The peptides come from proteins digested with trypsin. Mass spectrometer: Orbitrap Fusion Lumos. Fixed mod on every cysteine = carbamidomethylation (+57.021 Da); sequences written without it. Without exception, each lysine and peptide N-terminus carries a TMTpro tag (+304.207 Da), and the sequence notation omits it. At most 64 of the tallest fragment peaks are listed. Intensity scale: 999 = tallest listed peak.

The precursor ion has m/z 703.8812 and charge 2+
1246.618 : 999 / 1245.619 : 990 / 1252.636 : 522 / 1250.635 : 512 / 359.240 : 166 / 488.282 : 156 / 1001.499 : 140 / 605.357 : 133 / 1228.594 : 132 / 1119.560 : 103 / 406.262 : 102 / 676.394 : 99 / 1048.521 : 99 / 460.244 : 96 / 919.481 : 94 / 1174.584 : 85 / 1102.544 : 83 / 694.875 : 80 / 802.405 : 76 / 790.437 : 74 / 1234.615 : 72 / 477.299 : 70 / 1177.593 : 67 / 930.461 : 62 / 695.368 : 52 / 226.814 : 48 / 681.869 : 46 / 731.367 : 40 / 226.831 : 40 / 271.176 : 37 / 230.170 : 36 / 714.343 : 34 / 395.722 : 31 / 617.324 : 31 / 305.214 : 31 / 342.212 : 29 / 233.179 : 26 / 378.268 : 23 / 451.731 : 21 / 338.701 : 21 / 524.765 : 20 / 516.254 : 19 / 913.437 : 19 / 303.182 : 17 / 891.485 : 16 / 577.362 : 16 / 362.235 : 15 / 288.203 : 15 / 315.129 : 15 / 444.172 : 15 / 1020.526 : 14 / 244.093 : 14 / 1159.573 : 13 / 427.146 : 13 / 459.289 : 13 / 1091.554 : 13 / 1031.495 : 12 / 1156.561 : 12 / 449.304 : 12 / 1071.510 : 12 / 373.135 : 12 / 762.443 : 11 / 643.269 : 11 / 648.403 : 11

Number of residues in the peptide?
Residues: 10.

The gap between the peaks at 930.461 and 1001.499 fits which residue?
The two peaks differ by 71.038; this matches alanine (A), residue mass 71.037.

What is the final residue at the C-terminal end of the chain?
Arginine, i.e. R.

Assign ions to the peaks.
288.203 (y2); 359.240 (y3); 488.282 (y4); 617.324 (y5); 731.367 (y6); 802.405 (y7); 930.461 (y8); 1001.499 (y9); 406.262 (b1); 477.299 (b2); 605.357 (b3); 676.394 (b4); 790.437 (b5); 919.481 (b6); 1048.521 (b7); 1119.560 (b8); 271.176 (y2-NH3); 342.212 (y3-NH3); 714.343 (y6-NH3); 913.437 (y8-NH3); 459.289 (b2-H2O); 1031.495 (b7-NH3); 378.268 (a1); 449.304 (a2); 577.362 (a3); 648.403 (a4); 762.443 (a5); 891.485 (a6); 1020.526 (a7); 694.875 (p-H2O^2+); 695.368 (p-NH3^2+); 315.129 (int. ANE); 373.135 (int. NEE); 444.172 (int. ANEE); 305.214 (tag ion)

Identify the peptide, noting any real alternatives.
TAQANEEALR 99%

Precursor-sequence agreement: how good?
Calc. m/z 703.8816, error -0.5 ppm.